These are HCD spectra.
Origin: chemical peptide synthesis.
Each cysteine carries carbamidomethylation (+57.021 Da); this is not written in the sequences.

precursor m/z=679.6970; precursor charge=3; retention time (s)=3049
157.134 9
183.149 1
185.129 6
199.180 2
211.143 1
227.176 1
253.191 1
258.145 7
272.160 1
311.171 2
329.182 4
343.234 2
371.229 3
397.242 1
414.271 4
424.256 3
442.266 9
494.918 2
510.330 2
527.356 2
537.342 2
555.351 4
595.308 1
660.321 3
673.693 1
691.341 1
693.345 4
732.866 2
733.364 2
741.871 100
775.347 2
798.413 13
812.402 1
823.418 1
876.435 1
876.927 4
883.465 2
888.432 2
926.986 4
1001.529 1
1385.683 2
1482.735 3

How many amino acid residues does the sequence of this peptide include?
Its length is 19 residues.

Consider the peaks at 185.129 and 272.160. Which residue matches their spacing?
Here the gap is 87.031, a match for serine (S) with its residue mass of 87.032.

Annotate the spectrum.
- y5, 660.321
- y6 +D, 775.347
- y7 +L, 888.432
- y12, 1385.683
- y12^2, 693.345
- y13 +P, 1482.735
- y13^2, 741.871
- y14^2 +L, 798.413
- y16^2 +GL, 883.465
- y17^2 +S, 926.986
- b2 +AL, 185.129
- b3 +S, 272.160
- b4 +G, 329.182
- b5 +L, 442.266
- b6 +L, 555.351
- y13-H2O^2, 732.866
- y13-NH3^2, 733.364
- b4-H2O, 311.171
- b5-H2O, 424.256
- b6-H2O, 537.342
- a2, 157.134
- a5, 414.271
- a6, 527.356
- precursor-H2O^3, 673.693
- int. LP-CO, 183.149
- int. LL-CO, 199.180
- int. LP, 211.143
- int. LL, 227.176
- int. LSG, 258.145
- int. LSGL, 371.229
- int. PPDTAI, 595.308

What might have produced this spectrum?
ALSGLLPPDTAILDFSHNR
Confidence: 99%

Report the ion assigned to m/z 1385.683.
The peak at m/z 1385.683 is the ion y12, which here means the last 12 residues (PDTAILDFSHNR), charge 1+.

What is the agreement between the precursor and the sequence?
Using the theoretical m/z of 679.6970, one obtains an error of 0.0 ppm.

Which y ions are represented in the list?
y5, y6, y7, y12, y13, y14, y16 and y17.

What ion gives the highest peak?
The peak at m/z 741.871 comes from y13^2, that is, the last 13 residues (PPDTAILDFSHNR), charge 2+.